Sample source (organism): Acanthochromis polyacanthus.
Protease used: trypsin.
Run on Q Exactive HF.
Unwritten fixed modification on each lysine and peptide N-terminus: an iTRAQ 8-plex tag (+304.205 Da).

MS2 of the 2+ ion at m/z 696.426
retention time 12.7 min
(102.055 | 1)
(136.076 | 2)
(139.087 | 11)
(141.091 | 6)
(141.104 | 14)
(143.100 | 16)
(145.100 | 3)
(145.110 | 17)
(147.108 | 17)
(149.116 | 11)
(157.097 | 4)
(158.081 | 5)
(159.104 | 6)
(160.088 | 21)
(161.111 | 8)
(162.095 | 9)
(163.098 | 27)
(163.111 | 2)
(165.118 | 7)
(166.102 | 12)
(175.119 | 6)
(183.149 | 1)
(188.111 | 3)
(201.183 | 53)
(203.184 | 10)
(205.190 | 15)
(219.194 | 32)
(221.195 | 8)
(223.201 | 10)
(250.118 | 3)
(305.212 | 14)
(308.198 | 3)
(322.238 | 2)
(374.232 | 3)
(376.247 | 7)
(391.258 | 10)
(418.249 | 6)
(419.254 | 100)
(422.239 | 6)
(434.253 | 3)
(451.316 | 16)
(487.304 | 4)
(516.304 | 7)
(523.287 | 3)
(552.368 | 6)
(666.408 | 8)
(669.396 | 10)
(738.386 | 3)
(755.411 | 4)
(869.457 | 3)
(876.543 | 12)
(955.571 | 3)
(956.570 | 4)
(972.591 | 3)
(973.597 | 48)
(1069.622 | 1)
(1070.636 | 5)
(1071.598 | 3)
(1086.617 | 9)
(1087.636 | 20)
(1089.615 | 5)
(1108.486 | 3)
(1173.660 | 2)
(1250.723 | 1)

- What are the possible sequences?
  NPPINTK
Estimated confidence: 0.99

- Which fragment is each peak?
  305.212 tag ion
308.198 int. PPI
391.258 a1
419.254 b1
422.239 int. PPIN
451.316 y1
487.304 y6++
516.304 b2
523.287 int. PPINT
552.368 y2
666.408 y3
876.543 y5
955.571 y6-H2O
956.570 y6-NH3
973.597 y6

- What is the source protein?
  Actin-related protein 2/3 complex subunit 5 (A0A3Q1F534), residues 47 to 53; the same sequence is also encoded elsewhere (other genes: 3).

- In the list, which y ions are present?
  y1, y2, y3, y5 and y6.

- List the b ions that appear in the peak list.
  b1 and b2.

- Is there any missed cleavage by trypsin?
  None were missed.